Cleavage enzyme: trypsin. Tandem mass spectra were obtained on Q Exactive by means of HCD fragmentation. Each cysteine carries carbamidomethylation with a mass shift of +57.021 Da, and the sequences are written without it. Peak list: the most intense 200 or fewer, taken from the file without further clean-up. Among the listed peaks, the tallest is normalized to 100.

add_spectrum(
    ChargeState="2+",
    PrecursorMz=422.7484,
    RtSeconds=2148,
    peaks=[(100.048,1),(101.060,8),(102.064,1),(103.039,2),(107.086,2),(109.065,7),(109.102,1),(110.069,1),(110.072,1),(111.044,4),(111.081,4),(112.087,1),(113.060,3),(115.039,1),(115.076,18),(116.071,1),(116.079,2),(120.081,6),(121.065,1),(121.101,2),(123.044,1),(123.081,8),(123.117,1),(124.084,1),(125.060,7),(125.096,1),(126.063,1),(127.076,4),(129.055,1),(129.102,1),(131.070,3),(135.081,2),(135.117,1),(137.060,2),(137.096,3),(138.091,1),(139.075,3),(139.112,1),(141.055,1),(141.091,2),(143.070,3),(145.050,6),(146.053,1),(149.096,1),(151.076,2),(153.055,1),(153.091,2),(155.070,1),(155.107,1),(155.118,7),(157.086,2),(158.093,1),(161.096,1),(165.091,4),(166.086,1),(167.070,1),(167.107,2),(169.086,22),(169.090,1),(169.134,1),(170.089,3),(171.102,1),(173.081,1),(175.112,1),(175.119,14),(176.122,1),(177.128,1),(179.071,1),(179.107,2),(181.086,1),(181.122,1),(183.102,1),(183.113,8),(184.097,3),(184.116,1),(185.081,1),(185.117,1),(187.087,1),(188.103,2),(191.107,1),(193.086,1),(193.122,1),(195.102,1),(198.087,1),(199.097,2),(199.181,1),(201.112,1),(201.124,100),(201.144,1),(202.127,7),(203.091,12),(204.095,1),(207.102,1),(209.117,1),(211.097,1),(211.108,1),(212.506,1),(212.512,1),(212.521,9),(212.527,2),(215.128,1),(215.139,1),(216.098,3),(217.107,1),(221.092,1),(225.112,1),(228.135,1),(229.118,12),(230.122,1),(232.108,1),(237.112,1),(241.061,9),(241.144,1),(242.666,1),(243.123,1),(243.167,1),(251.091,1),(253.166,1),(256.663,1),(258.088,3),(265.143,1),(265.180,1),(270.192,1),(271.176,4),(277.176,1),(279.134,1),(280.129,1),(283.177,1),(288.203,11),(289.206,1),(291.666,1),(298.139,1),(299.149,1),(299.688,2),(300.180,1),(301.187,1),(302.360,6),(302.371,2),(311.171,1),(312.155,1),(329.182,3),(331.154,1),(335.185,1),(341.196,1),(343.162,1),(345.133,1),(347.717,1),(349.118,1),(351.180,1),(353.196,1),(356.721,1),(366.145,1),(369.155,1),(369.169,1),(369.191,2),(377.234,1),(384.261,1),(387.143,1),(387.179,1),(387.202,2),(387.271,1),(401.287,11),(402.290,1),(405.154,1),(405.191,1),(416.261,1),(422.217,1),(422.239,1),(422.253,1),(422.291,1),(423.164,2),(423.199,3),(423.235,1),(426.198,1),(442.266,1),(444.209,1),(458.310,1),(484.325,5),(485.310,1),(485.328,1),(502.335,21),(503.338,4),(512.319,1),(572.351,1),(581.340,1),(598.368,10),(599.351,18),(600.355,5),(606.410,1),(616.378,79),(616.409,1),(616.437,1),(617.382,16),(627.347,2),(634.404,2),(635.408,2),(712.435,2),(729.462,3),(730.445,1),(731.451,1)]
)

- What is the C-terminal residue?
  The residue is arginine (R).

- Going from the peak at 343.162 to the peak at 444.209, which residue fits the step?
  Difference 101.047, in line with threonine (T) (residue mass 101.048).

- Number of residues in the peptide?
  Residues: 7.

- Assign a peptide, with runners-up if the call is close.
  1) DLNTLLR | very high, 99%

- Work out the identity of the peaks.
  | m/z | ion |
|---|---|
| 112.087 | imm(R-NH3) |
| 158.093 | y1-NH3 |
| 175.119 | y1 |
| 176.122 | y1 13C |
| 188.103 | NT-CO internal |
| 198.087 | NT-H2O internal |
| 201.124 | a2 |
| 202.127 | a2 13C |
| 211.108 | b2-H2O |
| 215.139 | TL internal |
| 216.098 | NT internal |
| 228.135 | LN internal |
| 229.118 | b2 |
| 230.122 | b2 13C |
| 242.666 | y4-H2O²⁺ |
| 243.167 | y4-H2O²⁺ 13C |
| 270.192 | y2-H2O |
| 271.176 | y2-NH3 |
| 288.203 | y2 |
| 289.206 | y2 13C |
| 299.688 | y5-H2O²⁺ |
| 300.180 | y5-NH3²⁺ |
| 311.171 | LNT-H2O internal |
| 329.182 | LNT internal |
| 343.162 | b3 |
| 356.721 | y6-NH3²⁺ |
| 384.261 | y3-NH3 |
| 401.287 | y3 |
| 402.290 | y3 13C |
| 426.198 | b4-H2O |
| 442.266 | LNTL internal |
| 444.209 | b4 |
| 484.325 | y4-H2O |
| 485.310 | y4-NH3 |
| 485.328 | y4-H2O 13C |
| 502.335 | y4 |
| 503.338 | y4 13C |
| 598.368 | y5-H2O |
| 599.351 | y5-NH3 |
| 600.355 | y5-NH3 13C |
| 616.378 | y5 |
| 617.382 | y5 13C |
| 712.435 | y6-NH3 |
| 729.462 | y6 |